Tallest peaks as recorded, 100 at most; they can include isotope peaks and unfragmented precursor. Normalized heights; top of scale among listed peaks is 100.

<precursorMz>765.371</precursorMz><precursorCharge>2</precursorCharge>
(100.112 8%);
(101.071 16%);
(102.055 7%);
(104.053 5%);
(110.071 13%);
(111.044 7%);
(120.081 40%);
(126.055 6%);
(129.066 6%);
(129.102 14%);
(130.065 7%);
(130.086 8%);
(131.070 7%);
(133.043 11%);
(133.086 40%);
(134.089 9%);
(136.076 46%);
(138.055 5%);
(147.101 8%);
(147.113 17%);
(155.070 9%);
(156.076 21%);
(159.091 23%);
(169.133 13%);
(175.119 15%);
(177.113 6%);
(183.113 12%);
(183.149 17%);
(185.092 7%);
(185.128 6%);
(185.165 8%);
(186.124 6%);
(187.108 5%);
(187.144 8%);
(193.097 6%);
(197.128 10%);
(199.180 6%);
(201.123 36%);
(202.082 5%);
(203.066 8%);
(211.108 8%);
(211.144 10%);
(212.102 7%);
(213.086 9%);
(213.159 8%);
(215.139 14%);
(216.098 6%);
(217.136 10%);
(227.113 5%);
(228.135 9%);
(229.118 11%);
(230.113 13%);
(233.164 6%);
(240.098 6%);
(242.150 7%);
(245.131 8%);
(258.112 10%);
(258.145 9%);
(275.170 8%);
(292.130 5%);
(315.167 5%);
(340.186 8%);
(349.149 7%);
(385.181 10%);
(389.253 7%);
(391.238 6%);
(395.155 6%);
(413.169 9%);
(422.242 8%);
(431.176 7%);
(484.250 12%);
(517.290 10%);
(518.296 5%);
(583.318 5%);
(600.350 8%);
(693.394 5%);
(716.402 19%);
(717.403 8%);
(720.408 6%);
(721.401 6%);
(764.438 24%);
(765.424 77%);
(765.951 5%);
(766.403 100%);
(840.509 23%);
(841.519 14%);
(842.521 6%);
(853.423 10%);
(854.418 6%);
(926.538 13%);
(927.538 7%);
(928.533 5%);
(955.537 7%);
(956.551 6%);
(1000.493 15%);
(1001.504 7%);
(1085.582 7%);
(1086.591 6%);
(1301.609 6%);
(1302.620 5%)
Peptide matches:
- EVSDVFC[Carbamidomethyl]SALFQK - secure
Molecular formula: C68H104N16O22S | Bond coverage: 8 of 12 | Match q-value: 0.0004 | Measured neutral mass: 1528.727 Da
Explained peaks:
101.07  Imm-Q
102.06  a1
120.08  Imm-F
129.10  y1-H2O
130.09  y1-NH3
133.04  Imm-C(cam)
147.11  y1
201.12  a2
211.11  b2-H2O
229.12  b2
258.15  y2-NH3
275.17  y2
413.17  b4-H2O
422.24  y3
431.18  b4
693.39  y6
853.42  y7
1000.49  y8
1001.50  y8+i
1301.61  y11
1302.62  y11+i

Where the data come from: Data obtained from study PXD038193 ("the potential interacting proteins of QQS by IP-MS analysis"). The biological material was derived from Arabidopsis thaliana. The sample: material: anthers; time: flower stage 12-15; genotype: QQS overexpression (35S:QQS-GFP); extract: anti-GFP immunoprecipitation. Protease for the digest: trypsin. Instrument = LTQ; fragmentation = HCD.